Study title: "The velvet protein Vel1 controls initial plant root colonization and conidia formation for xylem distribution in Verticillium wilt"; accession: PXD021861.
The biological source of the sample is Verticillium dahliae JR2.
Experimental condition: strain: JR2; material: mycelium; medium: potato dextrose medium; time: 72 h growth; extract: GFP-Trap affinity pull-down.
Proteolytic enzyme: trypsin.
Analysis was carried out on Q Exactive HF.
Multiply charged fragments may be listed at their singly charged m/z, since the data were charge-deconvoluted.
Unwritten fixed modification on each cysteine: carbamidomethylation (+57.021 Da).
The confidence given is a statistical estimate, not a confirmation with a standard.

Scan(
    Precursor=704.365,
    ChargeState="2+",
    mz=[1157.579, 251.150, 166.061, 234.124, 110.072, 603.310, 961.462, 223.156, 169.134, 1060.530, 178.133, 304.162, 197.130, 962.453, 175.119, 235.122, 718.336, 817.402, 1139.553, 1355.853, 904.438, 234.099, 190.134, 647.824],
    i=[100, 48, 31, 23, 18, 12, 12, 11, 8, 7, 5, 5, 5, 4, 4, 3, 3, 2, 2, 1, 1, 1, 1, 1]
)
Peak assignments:
175.12: y1
304.16: y2
603.31: y5
718.34: y6
817.40: y7
904.44: y8
961.46: y9
1060.53: y10
1157.58: y11
647.82: y12++
251.15: b2
223.16: a2
169.13: int PV-CO
197.13: int PV
110.07: immonium H
Top hit: IHPVGSVDAVEER
Est. probability: 99%
Modified residues: none | Elemental formula: C60H98N18O21 | Matched intensity: 77% | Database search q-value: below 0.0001 | Protein match: Malate dehydrogenase (BJF96_g5591, A0A2J8CJ05) | Residues: 297-309 | Organism: Verticillium dahliae | Precursor neutral mass: 1406.715 Da | Residues the ladder does not order: A9-E11